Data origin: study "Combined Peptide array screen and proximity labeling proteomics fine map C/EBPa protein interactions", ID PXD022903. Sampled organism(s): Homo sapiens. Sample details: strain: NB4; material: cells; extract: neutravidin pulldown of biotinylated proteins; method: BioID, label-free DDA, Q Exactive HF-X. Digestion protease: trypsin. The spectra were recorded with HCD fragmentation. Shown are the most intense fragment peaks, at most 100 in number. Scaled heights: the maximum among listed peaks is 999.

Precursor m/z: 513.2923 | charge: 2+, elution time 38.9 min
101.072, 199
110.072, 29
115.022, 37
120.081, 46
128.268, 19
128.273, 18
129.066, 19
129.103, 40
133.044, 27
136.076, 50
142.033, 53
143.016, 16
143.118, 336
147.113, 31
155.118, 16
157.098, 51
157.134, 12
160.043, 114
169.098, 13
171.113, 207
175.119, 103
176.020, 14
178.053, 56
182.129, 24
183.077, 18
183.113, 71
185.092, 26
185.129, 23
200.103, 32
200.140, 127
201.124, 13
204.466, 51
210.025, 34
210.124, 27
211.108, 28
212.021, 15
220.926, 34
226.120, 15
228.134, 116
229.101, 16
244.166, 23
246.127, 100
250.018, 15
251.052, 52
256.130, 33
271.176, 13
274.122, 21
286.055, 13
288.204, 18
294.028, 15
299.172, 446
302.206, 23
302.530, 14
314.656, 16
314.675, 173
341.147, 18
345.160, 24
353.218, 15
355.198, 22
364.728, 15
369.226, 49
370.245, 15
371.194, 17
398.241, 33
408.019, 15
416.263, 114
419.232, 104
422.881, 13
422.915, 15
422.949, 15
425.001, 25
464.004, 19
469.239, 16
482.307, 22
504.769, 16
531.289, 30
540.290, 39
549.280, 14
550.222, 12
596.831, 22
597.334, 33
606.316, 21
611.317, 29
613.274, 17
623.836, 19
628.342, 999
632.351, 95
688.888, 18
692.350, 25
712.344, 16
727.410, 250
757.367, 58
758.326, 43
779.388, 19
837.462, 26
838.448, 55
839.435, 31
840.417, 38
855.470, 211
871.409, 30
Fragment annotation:
ion	m/z
y(5)	628.342
b(3)	299.172
a(2)	143.118
y(6)	727.410
y(7)	855.470
b(2)	171.113
imm(Q)	101.072
y(5)++	314.675
VQ-CO internal	200.140
VQ internal	228.134
y(3)	416.263
y(7)-H2O++	419.232
y(1)	175.119
y(7)-NH3	838.448
b(4)	398.241
y(4)	531.289
y(5)-NH3	611.317
y(7)-H2O	837.462
y(2)	288.204
PDQ internal	341.147
a(4)	370.245
a(3)	271.176
Top candidate: AVQVPDQIR
Confidence in the match: 99%
Calculated monoisotopic mass: 1024.5665 Da | Backbone bonds with an ion: 7 of 8 | Source protein: Chromodomain-helicase-DNA-binding protein 7 (CHD7, Q9P2D1) | Residues the ladder does not order: A1-V2